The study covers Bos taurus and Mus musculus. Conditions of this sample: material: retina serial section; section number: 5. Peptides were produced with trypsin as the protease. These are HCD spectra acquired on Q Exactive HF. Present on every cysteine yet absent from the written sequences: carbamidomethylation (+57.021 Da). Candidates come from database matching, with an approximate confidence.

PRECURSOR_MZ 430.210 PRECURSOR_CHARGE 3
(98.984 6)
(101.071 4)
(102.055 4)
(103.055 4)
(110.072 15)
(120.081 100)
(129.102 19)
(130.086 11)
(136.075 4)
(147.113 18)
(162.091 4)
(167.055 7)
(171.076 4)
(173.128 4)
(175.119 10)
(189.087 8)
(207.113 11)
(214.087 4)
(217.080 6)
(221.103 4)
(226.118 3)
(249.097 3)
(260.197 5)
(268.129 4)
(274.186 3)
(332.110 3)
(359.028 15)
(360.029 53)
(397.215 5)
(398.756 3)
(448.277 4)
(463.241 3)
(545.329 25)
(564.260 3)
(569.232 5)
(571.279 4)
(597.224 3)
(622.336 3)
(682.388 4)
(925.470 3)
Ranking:
1) FSEDQHPSTLK (confident)
Modified residues: none
Chemical formula: C56H85N15O20
Intensity explained: 64%
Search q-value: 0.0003
Taxon: Mus musculus
Residues whose order the peaks leave open: S2-E3, D4-Q5, S8-T9
Ions assigned: y1 at 147.11; y2 at 260.20; y4 at 448.28; y5 at 545.33; y6 at 682.39; y8 at 925.47; y8++ at 463.24; y10++ at 571.28; y1-H2O at 129.10; y1-NH3 at 130.09; y7-NH3++ at 397.22; a2 at 207.11; ST-H2O internal at 171.08; ST internal at 189.09; SE internal at 217.08; SED internal at 332.11; Q immonium at 101.07; E immonium at 102.06; H immonium at 110.07; F immonium at 120.08